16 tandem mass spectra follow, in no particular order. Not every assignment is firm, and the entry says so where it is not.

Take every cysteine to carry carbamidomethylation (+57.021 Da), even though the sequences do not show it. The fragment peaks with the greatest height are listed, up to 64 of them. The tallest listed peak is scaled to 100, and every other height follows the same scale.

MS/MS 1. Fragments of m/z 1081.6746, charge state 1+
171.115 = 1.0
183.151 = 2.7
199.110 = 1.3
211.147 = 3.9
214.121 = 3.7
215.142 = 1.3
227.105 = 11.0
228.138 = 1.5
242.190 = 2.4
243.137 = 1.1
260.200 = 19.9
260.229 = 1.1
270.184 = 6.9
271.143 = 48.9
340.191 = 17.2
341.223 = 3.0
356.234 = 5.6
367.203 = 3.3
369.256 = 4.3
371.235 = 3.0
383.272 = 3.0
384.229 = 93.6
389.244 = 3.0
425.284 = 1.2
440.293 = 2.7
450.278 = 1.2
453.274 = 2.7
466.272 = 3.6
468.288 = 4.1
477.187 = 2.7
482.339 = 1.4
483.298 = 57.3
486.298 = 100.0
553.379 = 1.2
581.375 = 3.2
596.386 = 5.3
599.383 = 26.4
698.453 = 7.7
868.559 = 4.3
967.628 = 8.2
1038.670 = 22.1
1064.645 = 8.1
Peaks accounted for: 260.200 -> y2 +LK | 389.244 -> y3 +E | 486.298 -> y4 +P | 599.383 -> y5 +L | 698.453 -> y6 +V | 868.559 -> y8 +GL | 967.628 -> y9 +V | 242.190 -> y2-H2O | 371.235 -> y3-H2O | 468.288 -> y4-H2O | 581.375 -> y5-H2O | 270.184 -> VGL internal | 340.191 -> LPE internal | 369.256 -> VGLV internal | 383.272 -> GLVL internal | 453.274 -> LPEL internal
ID: (ac)-AVGLVLPELK as its M+1 isotope
Match confidence: 99%
Measured neutral mass: 1080.667 Da (M+1 peak)

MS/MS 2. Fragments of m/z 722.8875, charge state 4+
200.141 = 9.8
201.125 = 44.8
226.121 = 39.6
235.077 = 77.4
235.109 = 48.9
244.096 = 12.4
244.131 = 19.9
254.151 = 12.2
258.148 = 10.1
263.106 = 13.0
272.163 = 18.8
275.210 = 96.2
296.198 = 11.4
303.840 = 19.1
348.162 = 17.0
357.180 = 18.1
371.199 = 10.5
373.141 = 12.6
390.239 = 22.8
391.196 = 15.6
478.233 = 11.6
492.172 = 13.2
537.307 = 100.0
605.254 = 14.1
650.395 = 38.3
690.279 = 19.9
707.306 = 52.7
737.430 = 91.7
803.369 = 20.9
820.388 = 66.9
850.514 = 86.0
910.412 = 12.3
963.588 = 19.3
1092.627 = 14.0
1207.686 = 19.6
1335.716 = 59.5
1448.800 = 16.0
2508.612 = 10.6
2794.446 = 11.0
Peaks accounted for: 275.210 -> y2 +KK | 390.239 -> y3 +D | 537.307 -> y4 +F | 650.395 -> y5 +I | 737.430 -> y6 +S | 850.514 -> y7 +L | 963.588 -> y8 +I | 1092.627 -> y9 +E | 1335.716 -> y11 +EN | 1448.800 -> y12 +I | 478.233 -> b4 | 707.306 -> b6 +DN | 820.388 -> b7 +L | 690.279 -> b6-NH3 | 803.369 -> b7-NH3 | 201.125 -> IS internal | 235.077 -> SM(ox) internal | 235.109 -> DF-CO internal | 244.096 -> EN internal | 244.131 -> KD internal | 254.151 -> LTG-H2O internal | 258.148 -> GIS internal | 263.106 -> DF internal | 272.163 -> LTG internal | 348.162 -> ISM(ox) internal | 357.180 -> IEN internal | 373.141 -> ENE internal | 391.196 -> KDF internal | 492.172 -> DFDN internal
ID: SKDFDNLLTGISM(ox)IENEILSIFDKK as its M+2 isotope
Match confidence: 95%
Measured neutral mass: 2887.521 Da (M+2 peak)

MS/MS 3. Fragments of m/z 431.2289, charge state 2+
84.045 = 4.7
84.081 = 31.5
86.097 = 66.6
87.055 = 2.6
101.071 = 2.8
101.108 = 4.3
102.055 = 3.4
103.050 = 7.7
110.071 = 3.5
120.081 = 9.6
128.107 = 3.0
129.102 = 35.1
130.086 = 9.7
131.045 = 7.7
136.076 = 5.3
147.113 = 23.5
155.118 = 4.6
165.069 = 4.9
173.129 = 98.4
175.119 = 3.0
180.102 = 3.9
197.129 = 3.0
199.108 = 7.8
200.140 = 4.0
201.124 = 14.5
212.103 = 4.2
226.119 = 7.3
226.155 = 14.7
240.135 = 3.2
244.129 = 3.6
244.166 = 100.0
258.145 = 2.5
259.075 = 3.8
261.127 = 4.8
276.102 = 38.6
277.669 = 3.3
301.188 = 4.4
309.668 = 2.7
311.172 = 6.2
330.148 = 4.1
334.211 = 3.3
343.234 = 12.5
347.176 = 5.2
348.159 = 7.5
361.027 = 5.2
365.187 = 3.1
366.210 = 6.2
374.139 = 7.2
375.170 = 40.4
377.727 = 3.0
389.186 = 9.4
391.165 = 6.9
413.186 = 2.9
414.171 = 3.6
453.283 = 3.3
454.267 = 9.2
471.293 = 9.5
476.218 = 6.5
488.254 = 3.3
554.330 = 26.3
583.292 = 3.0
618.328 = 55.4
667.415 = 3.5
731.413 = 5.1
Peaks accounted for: 147.113 -> y1 +K | 244.166 -> y2 +P | 343.234 -> y3 +V | 471.293 -> y4 +Q | 618.328 -> y5 +M(ox) | 309.668 -> y5++ | 731.413 -> y6 +I | 366.210 -> y6++ | 129.102 -> y1-H2O | 130.086 -> y1-NH3 | 226.155 -> y2-H2O | 453.283 -> y4-H2O | 454.267 -> y4-NH3 | 554.330 -> y5-CH4SO | 277.669 -> y5-CH4SO++ | 667.415 -> y6-CH4SO | 334.211 -> y6-CH4SO++ | 102.055 -> a1 | 375.170 -> M(ox)QV internal | 389.186 -> IM(ox)Q internal | 488.254 -> IM(ox)QV internal | 84.045 -> Q-NH3 immonium | 84.081 -> K-NH3 immonium | 86.097 -> L/I immonium | 101.071 -> Q immonium | 101.108 -> K immonium
ID: (ac)-SIM(ox)QVPK as its M+1 isotope
Match confidence: 90%
Measured neutral mass: 860.443 Da (M+1 peak)

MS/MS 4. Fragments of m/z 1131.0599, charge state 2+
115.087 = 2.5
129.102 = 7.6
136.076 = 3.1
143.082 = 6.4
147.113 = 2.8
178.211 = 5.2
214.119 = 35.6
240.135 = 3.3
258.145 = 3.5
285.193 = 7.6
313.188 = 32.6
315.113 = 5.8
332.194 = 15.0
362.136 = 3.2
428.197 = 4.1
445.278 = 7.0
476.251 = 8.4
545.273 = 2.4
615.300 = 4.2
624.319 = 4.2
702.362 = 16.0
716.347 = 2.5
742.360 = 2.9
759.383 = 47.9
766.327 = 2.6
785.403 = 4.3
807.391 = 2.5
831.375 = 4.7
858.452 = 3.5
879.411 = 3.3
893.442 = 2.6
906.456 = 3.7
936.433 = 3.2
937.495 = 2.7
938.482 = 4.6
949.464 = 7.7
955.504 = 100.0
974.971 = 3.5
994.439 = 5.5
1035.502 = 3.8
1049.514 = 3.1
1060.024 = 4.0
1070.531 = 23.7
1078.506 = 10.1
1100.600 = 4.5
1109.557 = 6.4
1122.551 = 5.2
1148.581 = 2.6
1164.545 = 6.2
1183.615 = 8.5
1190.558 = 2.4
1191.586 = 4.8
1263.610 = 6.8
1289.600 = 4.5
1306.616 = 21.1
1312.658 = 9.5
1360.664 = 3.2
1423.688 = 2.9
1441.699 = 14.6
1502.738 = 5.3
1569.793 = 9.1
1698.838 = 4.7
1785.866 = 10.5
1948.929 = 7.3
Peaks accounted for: 147.113 -> y1 +K | 332.194 -> y3 +GQ | 445.278 -> y4 +I | 702.362 -> y6 +PC | 759.383 -> y7 +G | 858.452 -> y8 +V | 955.504 -> y9 +P | 1070.531 -> y10 +D | 1183.615 -> y11 +I | 1312.658 -> y12 +E | 1441.699 -> y13 +E | 1569.793 -> y14 +K | 785.403 -> y14++ | 1698.838 -> y15 +E | 1785.866 -> y16 +S | 893.442 -> y16++ | 1948.929 -> y17 +Y | 974.971 -> y17++ | 1060.024 -> y19++ +AV | 129.102 -> y1-H2O | 258.145 -> y2-NH3 | 742.360 -> y7-NH3 | 938.482 -> y9-NH3 | 1423.688 -> y13-H2O | 315.113 -> GPC internal | 428.197 -> GPCI internal | 624.319 -> PVGPCI internal | 136.076 -> Y immonium
ID: (ac)-VAVYSEKEEIDPVGPCIGQK as its M+1 isotope
Match confidence: 99%
Measured neutral mass: 2260.105 Da (M+1 peak)

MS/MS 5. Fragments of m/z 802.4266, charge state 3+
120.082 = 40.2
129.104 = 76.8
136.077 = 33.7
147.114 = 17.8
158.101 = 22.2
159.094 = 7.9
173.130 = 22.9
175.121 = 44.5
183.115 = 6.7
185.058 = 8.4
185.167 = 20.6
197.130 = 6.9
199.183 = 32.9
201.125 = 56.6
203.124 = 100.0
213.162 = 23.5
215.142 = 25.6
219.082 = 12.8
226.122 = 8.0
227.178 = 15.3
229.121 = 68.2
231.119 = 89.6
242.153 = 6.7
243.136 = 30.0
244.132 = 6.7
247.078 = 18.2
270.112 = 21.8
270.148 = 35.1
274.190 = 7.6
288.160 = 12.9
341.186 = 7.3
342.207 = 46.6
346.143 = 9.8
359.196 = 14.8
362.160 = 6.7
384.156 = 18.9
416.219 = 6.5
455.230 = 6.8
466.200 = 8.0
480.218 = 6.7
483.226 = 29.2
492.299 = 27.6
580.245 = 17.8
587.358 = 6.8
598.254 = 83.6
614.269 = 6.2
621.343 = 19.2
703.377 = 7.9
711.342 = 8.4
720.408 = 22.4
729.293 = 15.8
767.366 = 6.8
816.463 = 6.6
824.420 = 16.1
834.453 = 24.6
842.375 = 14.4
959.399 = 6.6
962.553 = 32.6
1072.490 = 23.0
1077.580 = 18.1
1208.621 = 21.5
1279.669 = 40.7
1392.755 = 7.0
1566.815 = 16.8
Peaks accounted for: 175.121 -> y1 +R | 274.190 -> y2 +V | 492.299 -> y4 +FA | 621.343 -> y5 +E | 720.408 -> y6 +V | 834.453 -> y7 +N | 962.553 -> y8 +K | 1077.580 -> y9 +D | 1208.621 -> y10 +M | 1279.669 -> y11 +A | 1392.755 -> y12 +I | 1566.815 -> y14 +SS | 703.377 -> y6-NH3 | 243.136 -> a2 | 270.148 -> ISS-H2O internal | 288.160 -> ISS internal | 342.207 -> IVE internal | 359.196 -> SSIA internal | 120.082 -> F immonium
ID: (ac)-DIIVELISSIAMDKNVEFAVR as its M+1 isotope
Match confidence: 99%
Measured neutral mass: 2404.258 Da (M+1 peak)

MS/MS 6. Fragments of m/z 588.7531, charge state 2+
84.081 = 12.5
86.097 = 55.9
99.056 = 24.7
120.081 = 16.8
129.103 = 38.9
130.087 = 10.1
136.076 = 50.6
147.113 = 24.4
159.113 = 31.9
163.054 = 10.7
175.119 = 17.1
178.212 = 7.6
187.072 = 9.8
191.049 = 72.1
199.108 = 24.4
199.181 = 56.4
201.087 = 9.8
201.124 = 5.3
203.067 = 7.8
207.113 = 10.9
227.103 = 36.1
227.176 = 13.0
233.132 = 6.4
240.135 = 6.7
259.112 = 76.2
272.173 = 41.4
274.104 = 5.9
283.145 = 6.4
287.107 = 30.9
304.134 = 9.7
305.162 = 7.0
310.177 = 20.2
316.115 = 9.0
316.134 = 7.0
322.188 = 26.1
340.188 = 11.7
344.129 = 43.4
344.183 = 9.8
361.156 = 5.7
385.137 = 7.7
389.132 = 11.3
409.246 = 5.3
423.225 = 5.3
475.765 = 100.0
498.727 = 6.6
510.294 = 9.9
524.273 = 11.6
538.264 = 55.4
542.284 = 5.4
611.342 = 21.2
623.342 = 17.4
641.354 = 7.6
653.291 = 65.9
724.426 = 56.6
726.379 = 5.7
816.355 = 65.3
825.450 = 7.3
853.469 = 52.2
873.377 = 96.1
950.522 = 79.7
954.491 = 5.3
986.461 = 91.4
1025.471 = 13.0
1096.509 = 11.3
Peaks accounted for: 175.119 -> y1 +R | 322.188 -> y2 +F | 538.264 -> y4 +SE | 653.291 -> y5 +D | 816.355 -> y6 +Y | 873.377 -> y7 +G | 986.461 -> y8 +L | 305.162 -> y2-NH3 | 86.097 -> L/I immonium | 120.081 -> F immonium | 136.076 -> Y immonium
ID: (ac)-M(ox)LGYDSEFR as its M+1 isotope
Match confidence: 90%
Measured neutral mass: 1175.492 Da (M+1 peak)

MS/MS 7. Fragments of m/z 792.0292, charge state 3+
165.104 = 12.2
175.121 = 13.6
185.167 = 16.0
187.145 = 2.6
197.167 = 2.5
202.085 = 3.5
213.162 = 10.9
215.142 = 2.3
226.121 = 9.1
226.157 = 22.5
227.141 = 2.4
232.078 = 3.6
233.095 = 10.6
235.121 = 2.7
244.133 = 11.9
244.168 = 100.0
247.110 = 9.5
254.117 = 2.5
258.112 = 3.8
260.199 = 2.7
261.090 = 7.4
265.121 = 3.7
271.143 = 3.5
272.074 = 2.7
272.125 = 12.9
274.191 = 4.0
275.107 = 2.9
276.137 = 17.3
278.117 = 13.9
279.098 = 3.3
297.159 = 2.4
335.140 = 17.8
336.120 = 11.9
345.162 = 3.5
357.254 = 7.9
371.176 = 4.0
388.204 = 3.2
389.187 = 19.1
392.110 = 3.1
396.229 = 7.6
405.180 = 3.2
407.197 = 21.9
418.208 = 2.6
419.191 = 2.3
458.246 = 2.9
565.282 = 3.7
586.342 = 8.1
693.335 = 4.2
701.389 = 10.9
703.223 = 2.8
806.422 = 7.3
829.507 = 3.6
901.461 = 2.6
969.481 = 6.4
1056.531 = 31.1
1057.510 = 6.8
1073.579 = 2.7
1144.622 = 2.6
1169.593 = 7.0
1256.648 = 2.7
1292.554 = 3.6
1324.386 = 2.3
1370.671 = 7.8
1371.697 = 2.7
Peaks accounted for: no ion series assigned
ID: not identified
Measured neutral mass: 2373.066 Da

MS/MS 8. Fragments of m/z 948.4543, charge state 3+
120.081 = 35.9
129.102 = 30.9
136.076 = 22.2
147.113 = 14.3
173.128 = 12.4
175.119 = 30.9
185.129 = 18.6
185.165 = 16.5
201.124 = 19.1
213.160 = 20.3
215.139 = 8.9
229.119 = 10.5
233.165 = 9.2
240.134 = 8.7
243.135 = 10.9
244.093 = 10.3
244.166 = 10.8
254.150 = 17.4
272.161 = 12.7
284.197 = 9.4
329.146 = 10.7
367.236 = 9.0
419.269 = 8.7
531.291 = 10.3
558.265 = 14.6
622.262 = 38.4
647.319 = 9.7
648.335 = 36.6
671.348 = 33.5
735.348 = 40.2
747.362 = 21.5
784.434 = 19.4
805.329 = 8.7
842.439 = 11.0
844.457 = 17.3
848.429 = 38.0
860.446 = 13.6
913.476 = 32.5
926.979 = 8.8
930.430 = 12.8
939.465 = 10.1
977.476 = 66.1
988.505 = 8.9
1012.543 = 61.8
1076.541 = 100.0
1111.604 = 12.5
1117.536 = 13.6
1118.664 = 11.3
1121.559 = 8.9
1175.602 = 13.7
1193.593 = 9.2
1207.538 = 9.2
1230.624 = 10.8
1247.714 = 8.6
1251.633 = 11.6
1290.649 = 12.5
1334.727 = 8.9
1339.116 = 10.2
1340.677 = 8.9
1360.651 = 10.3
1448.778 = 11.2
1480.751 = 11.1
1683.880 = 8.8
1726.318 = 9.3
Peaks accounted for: no ion series assigned
ID: no peptide assigned
Measured neutral mass: 2842.341 Da

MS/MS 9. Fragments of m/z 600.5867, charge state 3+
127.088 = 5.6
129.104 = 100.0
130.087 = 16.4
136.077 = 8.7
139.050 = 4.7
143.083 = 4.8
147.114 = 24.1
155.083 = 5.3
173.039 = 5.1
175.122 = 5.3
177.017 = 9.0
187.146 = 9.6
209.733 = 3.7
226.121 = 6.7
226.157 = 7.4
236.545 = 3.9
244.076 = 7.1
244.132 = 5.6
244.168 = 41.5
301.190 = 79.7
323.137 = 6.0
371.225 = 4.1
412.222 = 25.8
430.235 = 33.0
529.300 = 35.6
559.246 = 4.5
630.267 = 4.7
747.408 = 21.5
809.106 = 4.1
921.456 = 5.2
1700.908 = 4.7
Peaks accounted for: no ion series assigned
ID: unknown
Measured neutral mass: 1798.738 Da

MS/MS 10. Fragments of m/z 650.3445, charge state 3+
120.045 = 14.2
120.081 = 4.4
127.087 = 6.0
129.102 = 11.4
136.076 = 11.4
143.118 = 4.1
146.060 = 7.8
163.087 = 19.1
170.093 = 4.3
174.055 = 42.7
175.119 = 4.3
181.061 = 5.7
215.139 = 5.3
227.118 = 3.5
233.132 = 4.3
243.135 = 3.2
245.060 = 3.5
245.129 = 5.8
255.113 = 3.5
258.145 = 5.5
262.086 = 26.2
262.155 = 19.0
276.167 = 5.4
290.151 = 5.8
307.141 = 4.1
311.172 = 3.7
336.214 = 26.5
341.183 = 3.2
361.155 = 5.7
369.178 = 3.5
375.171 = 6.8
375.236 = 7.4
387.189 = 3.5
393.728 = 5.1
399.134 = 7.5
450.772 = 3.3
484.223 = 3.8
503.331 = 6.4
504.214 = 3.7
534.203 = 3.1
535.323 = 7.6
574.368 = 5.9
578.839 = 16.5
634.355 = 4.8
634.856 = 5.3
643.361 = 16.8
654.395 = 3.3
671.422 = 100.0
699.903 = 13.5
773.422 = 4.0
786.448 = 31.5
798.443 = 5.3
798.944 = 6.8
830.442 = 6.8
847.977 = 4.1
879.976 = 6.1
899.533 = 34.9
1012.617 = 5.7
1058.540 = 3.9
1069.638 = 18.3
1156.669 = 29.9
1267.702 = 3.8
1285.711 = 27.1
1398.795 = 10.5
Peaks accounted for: no ion series assigned
ID: unidentified
Measured neutral mass: 1948.012 Da

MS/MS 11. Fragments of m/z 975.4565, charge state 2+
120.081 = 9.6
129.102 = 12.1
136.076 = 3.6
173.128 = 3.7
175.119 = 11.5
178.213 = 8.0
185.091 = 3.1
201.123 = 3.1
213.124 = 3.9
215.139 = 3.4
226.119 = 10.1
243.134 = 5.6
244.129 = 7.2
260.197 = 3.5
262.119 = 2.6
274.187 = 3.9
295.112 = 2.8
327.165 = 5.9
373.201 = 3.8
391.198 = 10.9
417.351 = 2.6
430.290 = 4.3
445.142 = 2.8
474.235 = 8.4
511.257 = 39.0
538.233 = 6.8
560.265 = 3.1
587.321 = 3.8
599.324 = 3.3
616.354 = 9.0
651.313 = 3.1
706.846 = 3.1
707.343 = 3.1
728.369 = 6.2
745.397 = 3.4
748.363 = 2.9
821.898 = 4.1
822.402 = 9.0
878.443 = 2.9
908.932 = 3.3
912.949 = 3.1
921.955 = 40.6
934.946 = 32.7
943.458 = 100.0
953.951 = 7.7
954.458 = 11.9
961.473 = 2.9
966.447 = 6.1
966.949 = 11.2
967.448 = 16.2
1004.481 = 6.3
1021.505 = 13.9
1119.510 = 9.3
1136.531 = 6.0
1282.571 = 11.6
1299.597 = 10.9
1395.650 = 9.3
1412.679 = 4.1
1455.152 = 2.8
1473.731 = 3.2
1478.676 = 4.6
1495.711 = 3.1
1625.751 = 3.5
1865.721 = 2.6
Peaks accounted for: 175.119 -> y1 +R | 274.187 -> y2 +V | 430.290 -> y3 +R | 616.354 -> y5 +GE | 745.397 -> y6 +E | 1021.505 -> y8 +FE | 511.257 -> y8++ | 1136.531 -> y9 +D | 1299.597 -> y10 +Y | 1412.679 -> y11 +L | 706.846 -> y11++ | 243.134 -> b2 +(ac)-SI | 599.324 -> y5-NH3 | 728.369 -> y6-NH3 | 1004.481 -> y8-NH3 | 1119.510 -> y9-NH3 | 1282.571 -> y10-NH3 | 1395.650 -> y11-NH3 | 1495.711 -> y12-CH4SO | 215.139 -> a2 | 966.447 -> parent-NH3++ | 120.081 -> F immonium | 136.076 -> Y immonium | 707.343 -> y11++ iso1 | 966.949 -> parent-NH3++ iso1 | 967.448 -> parent-NH3++ iso2
ID: (ac)-SIFM(ox)LYDFEEGERVR as its M+1 isotope
Match confidence: 99%
Measured neutral mass: 1948.898 Da (M+1 peak)

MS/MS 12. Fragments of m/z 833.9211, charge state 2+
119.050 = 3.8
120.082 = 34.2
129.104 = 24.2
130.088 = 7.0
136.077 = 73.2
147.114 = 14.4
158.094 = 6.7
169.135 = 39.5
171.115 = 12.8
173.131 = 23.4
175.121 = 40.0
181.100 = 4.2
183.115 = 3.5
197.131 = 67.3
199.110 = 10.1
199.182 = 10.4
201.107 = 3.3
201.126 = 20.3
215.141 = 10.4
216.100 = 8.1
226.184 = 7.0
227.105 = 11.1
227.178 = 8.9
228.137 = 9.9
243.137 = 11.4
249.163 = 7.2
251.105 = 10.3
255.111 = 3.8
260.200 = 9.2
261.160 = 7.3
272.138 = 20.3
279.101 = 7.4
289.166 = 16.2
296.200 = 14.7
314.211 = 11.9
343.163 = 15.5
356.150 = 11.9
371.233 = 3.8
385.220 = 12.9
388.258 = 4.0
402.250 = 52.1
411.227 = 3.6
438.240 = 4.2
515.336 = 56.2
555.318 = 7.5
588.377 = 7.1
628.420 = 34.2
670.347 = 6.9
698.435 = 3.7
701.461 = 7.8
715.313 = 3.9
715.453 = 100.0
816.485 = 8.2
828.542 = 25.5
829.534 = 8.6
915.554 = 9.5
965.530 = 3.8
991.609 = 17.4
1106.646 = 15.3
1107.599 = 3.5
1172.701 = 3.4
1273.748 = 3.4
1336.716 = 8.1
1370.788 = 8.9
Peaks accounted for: no ion series assigned
ID: unknown
Measured neutral mass: 1665.828 Da

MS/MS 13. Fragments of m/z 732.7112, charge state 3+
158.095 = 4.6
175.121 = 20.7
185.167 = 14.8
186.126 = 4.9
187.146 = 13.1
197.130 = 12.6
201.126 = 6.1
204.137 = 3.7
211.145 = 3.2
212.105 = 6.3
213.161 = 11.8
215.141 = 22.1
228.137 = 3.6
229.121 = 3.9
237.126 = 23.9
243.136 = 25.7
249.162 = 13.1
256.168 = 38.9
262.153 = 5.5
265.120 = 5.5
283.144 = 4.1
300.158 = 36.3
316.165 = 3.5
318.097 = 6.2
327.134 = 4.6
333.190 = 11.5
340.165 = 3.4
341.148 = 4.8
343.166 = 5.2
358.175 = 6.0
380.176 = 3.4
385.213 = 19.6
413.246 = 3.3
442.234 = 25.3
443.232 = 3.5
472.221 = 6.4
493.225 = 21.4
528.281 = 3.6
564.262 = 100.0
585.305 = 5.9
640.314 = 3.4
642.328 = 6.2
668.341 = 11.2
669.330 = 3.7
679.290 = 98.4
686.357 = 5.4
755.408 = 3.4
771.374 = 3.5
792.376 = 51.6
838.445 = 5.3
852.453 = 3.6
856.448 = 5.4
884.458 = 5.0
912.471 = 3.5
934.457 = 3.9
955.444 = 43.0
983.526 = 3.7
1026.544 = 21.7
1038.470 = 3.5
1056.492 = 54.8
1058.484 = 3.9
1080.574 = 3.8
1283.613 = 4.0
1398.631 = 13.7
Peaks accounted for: 175.121 -> y1 +R | 262.153 -> y2 +S | 333.190 -> y3 +A | 493.225 -> y4 +C | 564.262 -> y5 +A | 679.290 -> y6 +D | 792.376 -> y7 +I | 955.444 -> y8 +Y | 1056.492 -> y9 +T | 585.305 -> y10++ +I | 1283.613 -> y11 +N | 642.328 -> y11++ | 1398.631 -> y12 +D | 158.095 -> y1-NH3 | 316.165 -> y3-NH3 | 1038.470 -> y9-H2O | 186.126 -> GK internal | 187.146 -> IT-CO internal | 197.130 -> IT-H2O internal | 201.126 -> ID-CO internal | 215.141 -> IT internal | 228.137 -> NI internal | 229.121 -> ID internal | 237.126 -> TY-CO internal | 243.136 -> LE internal | 265.120 -> TY internal | 300.158 -> LEG internal | 343.166 -> DNI internal | 358.175 -> KDN internal | 413.246 -> LEGL internal
ID: (ac)-VLEGLGGKDNITYIDACASR as its M+2 isotope
Match confidence: 95%
Measured neutral mass: 2195.112 Da (M+2 peak)

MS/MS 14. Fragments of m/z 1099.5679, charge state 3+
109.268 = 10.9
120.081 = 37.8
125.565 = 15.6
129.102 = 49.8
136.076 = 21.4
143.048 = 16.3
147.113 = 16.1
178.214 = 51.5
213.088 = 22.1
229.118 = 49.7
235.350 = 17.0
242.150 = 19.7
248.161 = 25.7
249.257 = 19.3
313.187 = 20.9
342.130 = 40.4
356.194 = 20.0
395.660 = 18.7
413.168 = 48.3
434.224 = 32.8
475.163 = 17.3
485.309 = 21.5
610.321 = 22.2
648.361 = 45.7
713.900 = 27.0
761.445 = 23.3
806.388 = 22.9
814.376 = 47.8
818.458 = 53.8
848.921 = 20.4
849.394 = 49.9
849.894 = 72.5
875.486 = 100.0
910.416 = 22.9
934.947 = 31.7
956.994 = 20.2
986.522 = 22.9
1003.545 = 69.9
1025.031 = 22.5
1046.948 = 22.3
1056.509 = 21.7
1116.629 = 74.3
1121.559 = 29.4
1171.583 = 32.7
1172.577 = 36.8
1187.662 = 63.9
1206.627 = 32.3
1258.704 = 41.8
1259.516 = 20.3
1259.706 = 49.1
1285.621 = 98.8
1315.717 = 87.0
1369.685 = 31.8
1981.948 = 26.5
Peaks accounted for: 147.113 -> y1 +K | 248.161 -> y2 +T | 434.224 -> y4 +GE | 648.361 -> y6 +LT | 761.445 -> y7 +I | 818.458 -> y8 +G | 875.486 -> y9 +G | 1003.545 -> y10 +Q | 1116.629 -> y11 +I | 1187.662 -> y12 +A | 1258.704 -> y13 +A | 1315.717 -> y14 +G | 229.118 -> b2 +DI | 1171.583 -> b11 | 1285.621 -> b12 +N | 849.394 -> b16++ | 129.102 -> y1-H2O | 986.522 -> y10-NH3 | 213.088 -> DP internal | 242.150 -> IQ internal | 313.187 -> AIQ internal | 342.130 -> PDE internal | 356.194 -> IQGG internal | 413.168 -> PDEA internal | 120.081 -> F immonium | 849.894 -> b16++ iso1 | 1172.577 -> b11 iso1 | 1259.706 -> y13 iso1
ID: DIFGQDPNKGVNPDEAVAIGAAIQGGILTGETK as its M+1 isotope
Match confidence: 90%
Measured neutral mass: 3295.682 Da (M+1 peak)

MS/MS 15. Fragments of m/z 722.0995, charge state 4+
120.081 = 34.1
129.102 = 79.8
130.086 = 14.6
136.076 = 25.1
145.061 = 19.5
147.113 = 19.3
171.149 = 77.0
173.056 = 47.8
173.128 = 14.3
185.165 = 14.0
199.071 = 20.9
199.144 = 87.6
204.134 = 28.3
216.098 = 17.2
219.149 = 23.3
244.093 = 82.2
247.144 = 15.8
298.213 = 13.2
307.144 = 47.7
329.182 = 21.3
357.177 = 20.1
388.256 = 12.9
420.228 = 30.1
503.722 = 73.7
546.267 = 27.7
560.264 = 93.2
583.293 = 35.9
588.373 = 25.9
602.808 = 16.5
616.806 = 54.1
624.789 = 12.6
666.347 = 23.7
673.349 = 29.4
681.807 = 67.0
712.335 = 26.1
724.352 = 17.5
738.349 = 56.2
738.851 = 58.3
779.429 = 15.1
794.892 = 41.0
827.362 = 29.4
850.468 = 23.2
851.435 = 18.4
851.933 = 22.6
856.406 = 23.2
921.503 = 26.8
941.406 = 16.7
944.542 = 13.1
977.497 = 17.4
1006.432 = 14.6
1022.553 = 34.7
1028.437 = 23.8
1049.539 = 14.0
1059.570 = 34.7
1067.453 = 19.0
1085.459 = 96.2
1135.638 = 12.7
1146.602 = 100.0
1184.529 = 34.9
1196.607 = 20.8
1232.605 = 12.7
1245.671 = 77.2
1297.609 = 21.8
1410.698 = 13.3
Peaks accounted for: 147.113 -> y1 +K | 307.144 -> y2 +C | 420.228 -> y3 +L | 583.293 -> y4 +Y | 712.335 -> y5 +E | 827.362 -> y6 +D | 941.406 -> y7 +N | 1028.437 -> y8 +S | 1085.459 -> y9 +G | 1184.529 -> y10 +V | 1297.609 -> y11 +L | 1410.698 -> y12 +I | 173.056 -> b2 +N(deam)G | 244.093 -> b3 +A | 357.177 -> b4 +I | 624.789 -> b13++ | 681.807 -> b14++ +N | 738.349 -> b15++ +I | 794.892 -> b16++ +I | 851.435 -> b17++ +L | 129.102 -> y1-H2O | 130.086 -> y1-NH3 | 1067.453 -> y9-H2O | 145.061 -> a2 | 216.098 -> a3 | 329.182 -> a4 | 136.076 -> Y immonium | 738.851 -> b15++ iso1 | 851.933 -> b17++ iso1
ID: N(deam)GAIGSTVAHDSHNIILVGSNDEYLCK
Match confidence: 99%
Measured neutral mass: 2884.369 Da

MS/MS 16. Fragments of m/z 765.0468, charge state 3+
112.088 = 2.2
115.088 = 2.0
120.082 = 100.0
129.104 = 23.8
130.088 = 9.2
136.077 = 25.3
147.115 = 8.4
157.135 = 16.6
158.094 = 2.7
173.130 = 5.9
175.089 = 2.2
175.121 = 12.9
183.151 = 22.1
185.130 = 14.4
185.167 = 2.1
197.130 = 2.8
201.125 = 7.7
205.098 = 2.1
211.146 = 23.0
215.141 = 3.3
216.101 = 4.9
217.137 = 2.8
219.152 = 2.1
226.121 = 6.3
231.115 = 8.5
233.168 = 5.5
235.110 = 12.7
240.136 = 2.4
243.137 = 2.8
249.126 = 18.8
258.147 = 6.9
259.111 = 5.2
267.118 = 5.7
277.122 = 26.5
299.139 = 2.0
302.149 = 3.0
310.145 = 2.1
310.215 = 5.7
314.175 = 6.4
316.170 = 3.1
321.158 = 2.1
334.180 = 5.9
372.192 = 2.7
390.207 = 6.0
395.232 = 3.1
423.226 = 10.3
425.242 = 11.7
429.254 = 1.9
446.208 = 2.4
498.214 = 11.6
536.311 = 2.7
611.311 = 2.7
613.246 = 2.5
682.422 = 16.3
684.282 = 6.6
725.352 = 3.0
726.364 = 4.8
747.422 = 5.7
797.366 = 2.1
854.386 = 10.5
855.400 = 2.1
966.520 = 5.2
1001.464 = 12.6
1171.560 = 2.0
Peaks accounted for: 175.121 -> y1 +R | 498.214 -> y3 +CY | 613.246 -> y4 +D | 684.282 -> y5 +A | 797.366 -> y6 +L | 854.386 -> y7 +G | 1001.464 -> y8 +F | 1171.560 -> y10 +AV | 185.130 -> b2 +AL | 314.175 -> b3 +E | 158.094 -> y1-NH3 | 321.158 -> y2-NH3 | 157.135 -> a2 | 173.130 -> IS-CO internal | 201.125 -> IS internal | 205.098 -> FG internal | 215.141 -> LE-CO internal | 235.110 -> YA internal | 243.137 -> LE internal | 299.139 -> PSN internal | 334.180 -> YAV internal | 446.208 -> PSNF internal | 112.088 -> R-NH3 immonium | 120.082 -> F immonium | 136.077 -> Y immonium | 855.400 -> y7 iso1
ID: ALEISPSNFYAVFGLADCYR
Match confidence: 99%
Measured neutral mass: 2292.119 Da

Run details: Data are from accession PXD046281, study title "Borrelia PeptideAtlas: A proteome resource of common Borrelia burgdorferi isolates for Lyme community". The sample originates from Borreliella burgdorferi. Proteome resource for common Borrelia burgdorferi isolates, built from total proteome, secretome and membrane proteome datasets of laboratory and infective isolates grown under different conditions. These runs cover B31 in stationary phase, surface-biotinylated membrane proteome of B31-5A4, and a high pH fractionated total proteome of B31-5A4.